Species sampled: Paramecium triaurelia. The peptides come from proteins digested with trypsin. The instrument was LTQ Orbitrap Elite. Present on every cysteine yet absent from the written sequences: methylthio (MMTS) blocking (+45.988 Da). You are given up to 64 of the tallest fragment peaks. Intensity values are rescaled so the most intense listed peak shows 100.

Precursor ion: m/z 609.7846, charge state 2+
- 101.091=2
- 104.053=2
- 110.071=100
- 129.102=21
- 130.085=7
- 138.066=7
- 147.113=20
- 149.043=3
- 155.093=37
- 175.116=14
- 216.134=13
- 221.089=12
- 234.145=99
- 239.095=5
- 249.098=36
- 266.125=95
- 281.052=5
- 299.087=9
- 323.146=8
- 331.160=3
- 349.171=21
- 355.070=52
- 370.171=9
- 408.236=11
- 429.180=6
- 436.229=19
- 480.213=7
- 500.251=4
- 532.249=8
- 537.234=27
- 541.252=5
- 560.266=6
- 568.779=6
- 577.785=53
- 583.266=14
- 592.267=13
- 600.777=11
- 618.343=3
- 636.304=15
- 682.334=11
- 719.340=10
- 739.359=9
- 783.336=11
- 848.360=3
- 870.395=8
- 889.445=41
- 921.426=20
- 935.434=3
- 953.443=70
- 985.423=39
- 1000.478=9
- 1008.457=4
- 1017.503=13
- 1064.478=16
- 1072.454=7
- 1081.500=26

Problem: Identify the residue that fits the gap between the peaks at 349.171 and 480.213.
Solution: For a gap of 131.042, the match is methionine (M), with residue mass 131.040.

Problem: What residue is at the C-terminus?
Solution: Lysine, i.e. K.

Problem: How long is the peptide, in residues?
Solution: A total of 11 residues.

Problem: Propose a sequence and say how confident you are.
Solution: HQGIM[+15.9949]VGMDSK
Conf.: secure, 99%

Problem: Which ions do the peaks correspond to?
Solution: [(110.071, "immonium H"), (234.145, "y(2)"), (266.125, "b(2)"), (953.443, "y(9)"), (577.785, "parent-CH4SO(2+)"), (889.445, "y(9)-CH4SO"), (985.423, "b(9)"), (249.098, "b(2)-NH3"), (537.234, "y(5)"), (1081.500, "y(10)"), (349.171, "y(3)"), (129.102, "y(1)-H2O"), (147.113, "y(1)"), (921.426, "b(9)-CH4SO"), (436.229, "b(4)"), (1064.478, "y(10)-NH3"), (636.304, "y(6)"), (583.266, "b(5)"), (1017.503, "y(10)-CH4SO"), (216.134, "y(2)-H2O"), (682.334, "b(6)"), (783.336, "y(7)"), (600.777, "parent-H2O(2+)"), (408.236, "a(4)"), (719.340, "y(7)-CH4SO"), (739.359, "b(7)"), (323.146, "b(3)"), (532.249, "y(10)-H2O(2+)"), (870.395, "b(8)"), (1072.454, "b(10)"), (480.213, "y(4)"), (130.085, "y(1)-NH3"), (541.252, "y(10)(2+)"), (1008.457, "b(10)-CH4SO"), (331.160, "y(3)-H2O"), (935.434, "y(9)-H2O"), (104.053, "immonium M")]

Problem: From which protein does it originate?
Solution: Actin (POCTA_138.1.T0200198, A0A8S1T6E2, Paramecium octaurelia), residues 40 to 50 (other genes whose proteins hold it: 2).